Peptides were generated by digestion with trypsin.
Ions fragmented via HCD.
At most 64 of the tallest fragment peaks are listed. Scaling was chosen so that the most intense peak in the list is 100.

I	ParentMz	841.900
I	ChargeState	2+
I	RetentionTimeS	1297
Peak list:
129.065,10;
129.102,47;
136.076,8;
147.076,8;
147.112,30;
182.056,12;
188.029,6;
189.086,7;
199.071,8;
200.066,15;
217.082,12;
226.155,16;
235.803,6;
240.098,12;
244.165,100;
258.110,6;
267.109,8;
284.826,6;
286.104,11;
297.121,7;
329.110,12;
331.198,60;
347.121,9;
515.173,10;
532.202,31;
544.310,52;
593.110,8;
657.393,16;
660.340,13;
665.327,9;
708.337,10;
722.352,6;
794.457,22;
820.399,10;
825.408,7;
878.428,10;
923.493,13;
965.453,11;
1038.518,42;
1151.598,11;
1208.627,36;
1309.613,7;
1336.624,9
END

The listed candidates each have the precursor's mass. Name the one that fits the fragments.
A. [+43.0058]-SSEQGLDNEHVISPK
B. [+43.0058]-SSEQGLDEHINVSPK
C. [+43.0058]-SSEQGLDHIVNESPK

B

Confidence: 99%
Fragment ions:
* 244.165 = y2
* 331.198 = y3
* 544.310 = y5
* 129.102 = y1-H2O
* 1038.518 = y9
* 1208.627 = y11
* 532.202 = b5
* 147.112 = y1
* 794.457 = y7
* 226.155 = y2-H2O
* 657.393 = y6
* 200.066 = b2-H2O
* 923.493 = y8
* 660.340 = y12-NH3^2
* 217.082 = SE internal
* 240.098 = EQ-H2O internal
* 329.110 = b3-H2O
* 1151.598 = y10
* 515.173 = b5-NH3
* 347.121 = b3
* 267.109 = EH internal
* 199.071 = SE-H2O internal
* 189.086 = SE-CO internal
* 258.110 = EQ internal